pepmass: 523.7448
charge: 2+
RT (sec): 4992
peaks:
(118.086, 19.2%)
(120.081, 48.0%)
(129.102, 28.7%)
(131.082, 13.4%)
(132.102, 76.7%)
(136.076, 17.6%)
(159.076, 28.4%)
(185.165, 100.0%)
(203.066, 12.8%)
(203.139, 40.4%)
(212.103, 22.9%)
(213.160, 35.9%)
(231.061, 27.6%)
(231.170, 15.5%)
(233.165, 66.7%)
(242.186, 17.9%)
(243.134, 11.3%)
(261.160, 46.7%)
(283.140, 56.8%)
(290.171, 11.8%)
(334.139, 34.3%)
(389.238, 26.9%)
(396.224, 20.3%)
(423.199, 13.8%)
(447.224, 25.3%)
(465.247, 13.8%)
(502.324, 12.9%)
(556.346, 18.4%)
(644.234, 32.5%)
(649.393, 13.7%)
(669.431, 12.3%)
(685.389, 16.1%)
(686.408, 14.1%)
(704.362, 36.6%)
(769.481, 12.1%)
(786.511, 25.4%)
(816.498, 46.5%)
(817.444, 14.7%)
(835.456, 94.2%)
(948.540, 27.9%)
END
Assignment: DDMPNALSAL (confident)
PTMs: none; Molecular formula: C43H71N11O17S; Theoretical neutral mass: 1045.4750 Da; Mass error: +0.0 ppm; Intensity explained: 18%; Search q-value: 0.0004; Source protein: Hemoglobin subunit alpha (HBA1, P69905); Location: 75-84; Taxon: Homo sapiens; Residues the ladder does not order: P4-A6
What each peak is:
- y(1), 132.102
- y(2), 203.139
- b(6), 644.234
- b(2), 231.061
- y(7), 685.389
- a(2), 203.066
- y(3), 290.171
Looks chimeric with: VLGEFLKEI (2+, m/z 524.31): b(2) 213.160, y(3) 389.238, y(4) 502.324, y(5) 649.393, y(7) 835.456, y(8) 948.540

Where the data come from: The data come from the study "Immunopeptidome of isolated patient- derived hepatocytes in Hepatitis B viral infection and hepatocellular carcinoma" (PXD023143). The sample analysed here came from Homo sapiens. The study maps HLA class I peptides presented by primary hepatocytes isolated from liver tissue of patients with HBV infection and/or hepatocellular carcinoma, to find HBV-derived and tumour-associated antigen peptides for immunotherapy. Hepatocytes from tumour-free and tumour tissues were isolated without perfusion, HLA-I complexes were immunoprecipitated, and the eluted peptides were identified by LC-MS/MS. The sample: extract: HLA-I bound peptides (immunoprecipitation). Prep note: protease digestion skipped. MS instrument: Orbitrap Fusion Lumos | fragmentation: HCD.